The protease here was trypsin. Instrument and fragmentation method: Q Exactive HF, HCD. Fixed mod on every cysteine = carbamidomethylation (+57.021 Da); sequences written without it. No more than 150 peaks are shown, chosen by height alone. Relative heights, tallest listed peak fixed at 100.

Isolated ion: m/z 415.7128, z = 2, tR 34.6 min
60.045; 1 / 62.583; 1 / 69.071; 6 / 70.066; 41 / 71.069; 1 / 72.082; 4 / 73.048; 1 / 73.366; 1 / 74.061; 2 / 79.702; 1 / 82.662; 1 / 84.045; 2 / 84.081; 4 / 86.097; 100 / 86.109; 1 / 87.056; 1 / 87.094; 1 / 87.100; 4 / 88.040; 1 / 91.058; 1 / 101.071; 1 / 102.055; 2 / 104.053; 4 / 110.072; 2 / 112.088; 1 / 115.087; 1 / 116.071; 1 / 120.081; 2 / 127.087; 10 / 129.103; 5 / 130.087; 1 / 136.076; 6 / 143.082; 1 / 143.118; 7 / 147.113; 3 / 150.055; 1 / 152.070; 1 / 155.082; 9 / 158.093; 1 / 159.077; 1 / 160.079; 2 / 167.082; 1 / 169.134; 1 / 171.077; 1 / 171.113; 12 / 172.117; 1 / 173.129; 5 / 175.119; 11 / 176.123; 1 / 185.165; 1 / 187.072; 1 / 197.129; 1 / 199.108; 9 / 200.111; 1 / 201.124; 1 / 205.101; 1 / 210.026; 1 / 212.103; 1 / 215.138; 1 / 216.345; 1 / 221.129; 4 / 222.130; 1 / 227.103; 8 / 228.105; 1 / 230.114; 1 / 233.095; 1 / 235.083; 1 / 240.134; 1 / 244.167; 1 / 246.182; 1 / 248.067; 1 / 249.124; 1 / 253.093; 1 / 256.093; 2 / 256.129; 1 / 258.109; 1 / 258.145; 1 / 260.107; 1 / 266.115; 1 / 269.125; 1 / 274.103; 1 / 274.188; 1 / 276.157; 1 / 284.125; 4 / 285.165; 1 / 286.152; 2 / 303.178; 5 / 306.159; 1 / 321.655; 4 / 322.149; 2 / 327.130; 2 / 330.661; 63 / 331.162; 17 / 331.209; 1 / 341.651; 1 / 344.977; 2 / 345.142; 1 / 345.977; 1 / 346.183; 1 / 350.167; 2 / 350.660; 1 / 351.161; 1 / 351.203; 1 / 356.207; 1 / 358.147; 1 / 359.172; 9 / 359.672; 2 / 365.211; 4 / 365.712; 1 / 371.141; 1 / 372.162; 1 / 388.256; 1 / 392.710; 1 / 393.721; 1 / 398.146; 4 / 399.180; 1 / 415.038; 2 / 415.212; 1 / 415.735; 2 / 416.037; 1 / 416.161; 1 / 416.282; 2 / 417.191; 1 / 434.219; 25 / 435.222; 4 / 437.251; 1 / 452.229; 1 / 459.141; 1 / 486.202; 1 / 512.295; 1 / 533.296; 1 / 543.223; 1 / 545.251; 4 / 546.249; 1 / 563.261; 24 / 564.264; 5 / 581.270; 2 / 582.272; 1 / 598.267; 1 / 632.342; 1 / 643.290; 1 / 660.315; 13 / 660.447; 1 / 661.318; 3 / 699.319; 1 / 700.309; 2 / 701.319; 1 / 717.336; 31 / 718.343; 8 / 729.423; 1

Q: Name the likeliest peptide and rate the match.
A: IGPEMQR (near certain, 99%)

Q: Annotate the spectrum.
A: 70.07 imm P; 71.07 imm P isotope; 84.05 imm E-H2O; 86.10 imm L/I; 101.07 imm Q; 102.06 imm E; 104.05 imm M; 112.09 imm R-NH3; 127.09 int GP-CO; 143.12 a2; 155.08 int GP; 158.09 y1-NH3; 171.11 b2; 172.12 b2 isotope; 175.12 y1; 176.12 y1 isotope; 199.11 int PE-CO; 200.11 int PE-CO isotope; 227.10 int PE; 228.11 int PE isotope; 260.11 int MQ; 266.12 int GPE-H2O; 284.13 int GPE; 285.17 y2-H2O; 286.15 y2-NH3; 303.18 y2; 321.66 y5-H2O^2+; 322.15 y5-NH3^2+; 330.66 y5^2+; 331.16 y5^2+ isotope; 350.17 y6-H2O^2+; 350.66 y6-NH3^2+; 351.16 y6-NH3^2+ isotope; 358.15 int PEM; 359.17 y6^2+; 359.67 y6^2+ isotope; 434.22 y3; 435.22 y3 isotope; 486.20 int PEMQ; 545.25 y4-H2O; 563.26 y4; 564.26 y4 isotope; 643.29 y5-NH3; 660.32 y5; 661.32 y5 isotope; 699.32 y6-H2O; 700.31 y6-NH3; 717.34 y6; 718.34 y6 isotope

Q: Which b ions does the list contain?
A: b2.

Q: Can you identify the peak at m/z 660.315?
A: m/z 660.315: y5, the last 5 residues (PEMQR), charge 1+.